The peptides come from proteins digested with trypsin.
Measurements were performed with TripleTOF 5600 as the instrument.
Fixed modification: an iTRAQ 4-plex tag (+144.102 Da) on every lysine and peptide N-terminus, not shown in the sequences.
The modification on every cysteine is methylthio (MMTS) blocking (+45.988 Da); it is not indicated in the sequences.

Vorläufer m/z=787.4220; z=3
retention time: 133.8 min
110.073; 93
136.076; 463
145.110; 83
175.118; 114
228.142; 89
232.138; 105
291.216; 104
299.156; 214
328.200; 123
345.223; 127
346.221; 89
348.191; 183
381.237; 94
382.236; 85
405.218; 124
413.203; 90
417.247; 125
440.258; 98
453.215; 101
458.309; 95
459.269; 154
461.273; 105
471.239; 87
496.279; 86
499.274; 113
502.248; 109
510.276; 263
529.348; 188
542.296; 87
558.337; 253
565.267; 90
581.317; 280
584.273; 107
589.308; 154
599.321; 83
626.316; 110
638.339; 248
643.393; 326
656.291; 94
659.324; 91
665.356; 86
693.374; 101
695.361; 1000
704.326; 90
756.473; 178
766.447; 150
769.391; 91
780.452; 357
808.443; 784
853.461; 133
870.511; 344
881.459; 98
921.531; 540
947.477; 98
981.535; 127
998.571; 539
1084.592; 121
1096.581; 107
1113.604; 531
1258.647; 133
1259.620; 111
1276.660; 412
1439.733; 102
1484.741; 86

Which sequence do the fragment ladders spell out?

The precursor ion (m/z 787.4220, charge 3+) has a neutral mass of 2359.244 Da.

y series (read from the C-terminus; start 19.018, water plus a proton):
y1 175.118: +156.100 = R
y2 232.138: +57.020 = G
y3 345.223: +113.085 = L/I
y4 458.309: +113.086 = L/I
y5 529.348: +71.039 = A
y6 643.393: +114.045 = N
y7 756.473: +113.080 = L/I
y8 870.511: +114.038 = N
y(n) 998.571: +128.060 = tentatively Q, or A + G, order unknown
y(n) 1113.604: +115.033 = D
y(n) 1276.660: +163.056 = Y
y(n) 1439.733: +163.073 = Y
Delta (MH+ - last y): 920.52 = a stretch that the mass alone does not identify

Starting from a proton (1.007), the b series reads from the N-terminus:
b2 381.237: +380.230 = tentatively H + V, after taking off the terminal +144.10, order unknown
b3 510.276: +129.039 = E
b4 581.317: +71.041 = A
b5 638.339: +57.022 = G
b6 695.361: +57.022 = G
b7 808.443: +113.082 = L/I
b8 921.531: +113.088 = L/I
b9 1084.592: +163.061 = Y

These singly charged ions give only part of the sequence: [380.230]EAGGLLYYD[128.060]NLNALLGR. L is written for L/I.

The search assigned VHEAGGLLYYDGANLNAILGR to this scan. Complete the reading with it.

[+144.1021]-VH accounts for the 380.230 gap (calc. 380.229).
GA accounts for the 128.060 gap (calc. 128.059).
The peptide's calculated mass is 2359.241 Da.

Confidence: 99%
What each peak is:
175.118: y(1) +R
232.138: y(2) +G
345.223: y(3) +L
458.309: y(4) +I
529.348: y(5) +A
643.393: y(6) +N
756.473: y(7) +L
870.511: y(8) +N
998.571: y(10) +GA
1113.604: y(11) +D
1276.660: y(12) +Y
1439.733: y(13) +Y
381.237: b(2) +VH
510.276: b(3) +E
581.317: b(4) +A
638.339: b(5) +G
695.361: b(6) +G
808.443: b(7) +L
921.531: b(8) +L
461.273: b(8) 2+
1084.592: b(9) +Y
328.200: y(3)-NH3
981.535: y(10)-NH3
1096.581: y(11)-NH3
1258.647: y(12)-H2O
1259.620: y(12)-NH3
853.461: y(16)-NH3 2+
881.459: y(17)-H2O 2+
780.452: a(7)
110.073: Imm-H
136.076: Imm-Y
145.110: tag ion